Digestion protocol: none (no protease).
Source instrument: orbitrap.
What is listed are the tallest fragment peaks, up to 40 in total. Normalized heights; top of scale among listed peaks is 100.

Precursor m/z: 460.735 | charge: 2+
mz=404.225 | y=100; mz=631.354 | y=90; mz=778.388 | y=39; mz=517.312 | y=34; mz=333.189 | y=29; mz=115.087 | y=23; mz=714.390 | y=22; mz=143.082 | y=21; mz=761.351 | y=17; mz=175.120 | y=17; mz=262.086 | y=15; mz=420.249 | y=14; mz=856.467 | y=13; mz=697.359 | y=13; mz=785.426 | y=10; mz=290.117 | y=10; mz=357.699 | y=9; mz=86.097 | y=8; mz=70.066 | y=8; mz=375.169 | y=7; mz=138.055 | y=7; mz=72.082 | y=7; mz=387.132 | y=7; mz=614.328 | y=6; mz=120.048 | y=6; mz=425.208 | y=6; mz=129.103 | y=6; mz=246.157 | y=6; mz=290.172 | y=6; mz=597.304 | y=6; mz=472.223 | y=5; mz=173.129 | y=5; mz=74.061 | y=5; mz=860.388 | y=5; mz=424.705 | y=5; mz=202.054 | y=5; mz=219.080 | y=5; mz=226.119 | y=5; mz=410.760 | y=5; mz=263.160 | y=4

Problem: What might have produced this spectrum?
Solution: AAM(ox)NLASAR, 99%

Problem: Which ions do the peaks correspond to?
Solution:
Imm-L/I	86.097
a2	115.087
b2	143.082
y1	175.120
int AM(ox)	219.080
b3-64	226.119
y2	246.157
int M(ox)N	262.086
b3	290.117
y3	333.189
int M(ox)NL	375.169
b4-17	387.132
y4	404.225
y5	517.312
y6-17	614.328
y6	631.354
y7-64	714.390
y7	778.388
y8-64	785.426

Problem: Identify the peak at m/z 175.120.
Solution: m/z 175.120, ion y1, the last residue (R), charge 1+.

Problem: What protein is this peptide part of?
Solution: Serine/arginine repetitive matrix protein 2 (SRRM2, Q9UQ35), residues 2238 to 2246.

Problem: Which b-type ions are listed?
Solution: b2 and b3.

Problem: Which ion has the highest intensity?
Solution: The signal at m/z 404.225 is annotated y4: the last 4 residues (ASAR), charge 1+.